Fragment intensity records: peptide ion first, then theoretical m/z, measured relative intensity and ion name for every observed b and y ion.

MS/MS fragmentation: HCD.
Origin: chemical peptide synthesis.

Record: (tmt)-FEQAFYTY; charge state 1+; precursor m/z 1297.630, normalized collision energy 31
283.1288; 0.02 y2 | 377.2386; 0.19 b1 | 506.2812; 0.48 b2 | 634.3398; 0.82 b3 | 705.3769; 1.00 b4 | 852.4453; 0.89 b5 | 1015.5087; 0.41 b6 | 1116.5563; 0.16 b7

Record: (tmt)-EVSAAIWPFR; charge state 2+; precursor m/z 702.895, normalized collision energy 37
175.1190; 0.47 y1 | 322.1874; 0.03 y2 | 359.2128; 0.56 b1 | 419.2401; 0.26 y3 | 458.2812; 0.18 b2 | 545.3132; 0.16 b3 | 605.3195; 0.13 y4 | 616.3503; 0.35 b4
687.3875; 1.00 b5 | 718.4035; 0.06 y5 | 789.4406; 0.08 y6 | 800.4716; 0.85 b6 | 860.4777; 0.08 y7 | 947.5098; 0.26 y8 | 986.5508; 0.16 b7 | 1046.5781; 0.33 y9

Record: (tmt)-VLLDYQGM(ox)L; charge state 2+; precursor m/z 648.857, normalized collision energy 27
132.1019; 0.02 y1 | 279.1373; 0.48 y2 | 329.2386; 0.10 b1 | 336.1588; 0.52 y3 | 442.3227; 0.18 b2 | 464.2173; 0.08 y4 | 555.4067; 0.28 b3 | 627.2807; 0.03 y5
670.4337; 0.97 b4 | 742.3076; 0.02 y6 | 833.4970; 0.57 b5 | 961.5556; 1.00 b6 | 1018.5771; 0.65 b7 | 1165.6124; 0.07 b8

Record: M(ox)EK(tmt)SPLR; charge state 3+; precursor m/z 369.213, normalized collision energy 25
175.1190; 0.26 y1 | 193.1315; 0.12 y3^2 | 236.6475; 0.04 y4^2 | 277.0853; 0.12 b2 | 288.2030; 0.13 y2 | 317.6752; 0.29 b3^2 | 361.1912; 0.06 b4^2 | 385.2558; 0.65 y3
415.2765; 1.00 y5^2 | 472.2878; 0.78 y4 | 479.7978; 0.44 y6^2

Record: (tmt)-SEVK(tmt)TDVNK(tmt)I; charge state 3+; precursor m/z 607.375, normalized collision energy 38
317.2022; 0.08 b1 | 446.2448; 0.16 b2 | 451.7892; 0.08 b4^2 | 489.3598; 0.08 y2 | 502.3130; 0.05 b5^2 | 545.3132; 0.07 b3 | 559.8265; 1.00 b6^2 | 603.4027; 0.14 y3
609.3607; 0.07 b7^2 | 638.4055; 0.09 y7^2 | 666.3822; 0.10 b8^2 | 687.9397; 0.11 y8^2 | 702.4711; 0.34 y4 | 752.4610; 0.07 y9^2 | 817.4981; 0.08 y5 | 918.5458; 0.07 y6
1118.6458; 0.04 b6 | 1217.7142; 0.01 b7

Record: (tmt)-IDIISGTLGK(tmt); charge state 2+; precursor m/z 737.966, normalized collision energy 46
343.2543; 0.13 b1 | 376.2757; 0.10 y1 | 433.2972; 0.16 y2 | 458.2812; 1.00 b2 | 546.3813; 0.07 y3 | 571.3653; 0.21 b3 | 647.4290; 0.03 y4 | 684.4493; 0.08 b4
704.4504; 0.05 y5 | 771.4814; 0.03 b5 | 791.4824; 0.08 y6 | 828.5028; 0.03 b6 | 904.5665; 0.03 y7 | 929.5505; 0.02 b7 | 1017.6506; 0.01 y8

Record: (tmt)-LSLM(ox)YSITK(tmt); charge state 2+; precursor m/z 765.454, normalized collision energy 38
343.2543; 1.00 b1 | 376.2757; 0.75 y1 | 430.2863; 0.86 b2 | 477.3234; 0.75 y2 | 543.3704; 0.58 b3 | 590.4075; 0.31 y3 | 677.4395; 0.52 y4 | 690.4058; 0.16 b4
840.5028; 0.41 y5 | 853.4691; 0.06 b5 | 940.5011; 0.08 b6 | 987.5382; 0.03 y6 | 1053.5852; 0.04 b7 | 1100.6223; 0.02 y7 | 1154.6328; 0.02 b8 | 1187.6543; 0.07 y8

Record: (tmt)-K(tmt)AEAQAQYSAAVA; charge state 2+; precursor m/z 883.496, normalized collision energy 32
189.1234; 0.04 y2 | 529.3240; 0.21 b6^2 | 587.4281; 0.05 b1 | 593.3532; 1.00 b7^2 | 658.4652; 0.02 b2 | 674.8849; 0.61 b8^2 | 718.4009; 0.76 b9^2 | 753.9195; 0.59 b10^2
787.5078; 0.04 b3 | 789.4380; 0.62 b11^2 | 838.9722; 0.07 b12^2 | 858.5449; 0.03 b4 | 986.6035; 0.06 b5 | 1057.6406; 0.06 b6 | 1185.6992; 0.06 b7 | 1348.7626; 0.02 b8

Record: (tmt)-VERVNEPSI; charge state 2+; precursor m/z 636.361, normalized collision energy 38
132.1019; 0.04 y1 | 219.1339; 0.20 y2 | 316.1867; 0.60 y3 | 329.2386; 0.14 b1 | 357.2290; 0.04 b4^2 | 414.2505; 0.25 b5^2 | 445.2293; 0.02 y4 | 458.2812; 0.13 b2
478.7718; 1.00 b6^2 | 527.2982; 0.32 b7^2 | 570.8141; 0.35 b8^2 | 614.3823; 0.05 b3 | 713.4507; 0.02 b4 | 814.4418; 0.06 y7 | 827.4937; 0.06 b5 | 943.4843; 0.07 y8
956.5363; 0.11 b6 | 1140.6211; 0.01 b8

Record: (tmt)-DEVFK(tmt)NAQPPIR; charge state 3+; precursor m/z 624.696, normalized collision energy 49
175.1190; 0.82 y1 | 288.2030; 0.05 y2 | 345.1971; 0.81 b1 | 385.2558; 0.13 y3 | 474.2397; 1.00 b2 | 482.3085; 0.47 y4 | 539.3209; 0.27 b5^2 | 573.3082; 0.48 b3
596.3423; 0.30 b6^2 | 610.3671; 0.04 y5 | 631.8609; 0.07 b7^2 | 681.4042; 0.07 y6 | 695.8902; 0.05 b8^2 | 720.3766; 0.17 b4 | 795.4471; 0.05 y7

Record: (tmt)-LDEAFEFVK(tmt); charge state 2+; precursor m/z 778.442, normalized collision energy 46
343.2543; 0.30 b1 | 376.2757; 0.51 y1 | 458.2812; 1.00 b2 | 475.3441; 0.18 y2 | 587.3238; 0.72 b3 | 622.4125; 0.17 y3 | 658.3609; 0.55 b4 | 751.4551; 0.06 y4
805.4293; 0.31 b5 | 898.5236; 0.04 y5 | 934.4719; 0.37 b6 | 969.5607; 0.02 y6 | 1081.5403; 0.08 b7 | 1098.6033; 0.02 y7

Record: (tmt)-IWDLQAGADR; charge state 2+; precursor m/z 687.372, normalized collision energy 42
175.1190; 0.90 y1 | 290.1459; 0.05 y2 | 343.2543; 0.43 b1 | 361.1830; 0.04 y3 | 418.2045; 0.10 y4 | 489.2416; 0.15 y5 | 529.3336; 0.11 b2 | 617.3002; 0.07 y6
644.3605; 1.00 b3 | 730.3842; 0.75 y7 | 757.4446; 0.23 b4 | 845.4112; 0.11 y8 | 885.5032; 0.13 b5 | 956.5403; 0.03 b6 | 1013.5618; 0.04 b7 | 1031.4905; 0.21 y9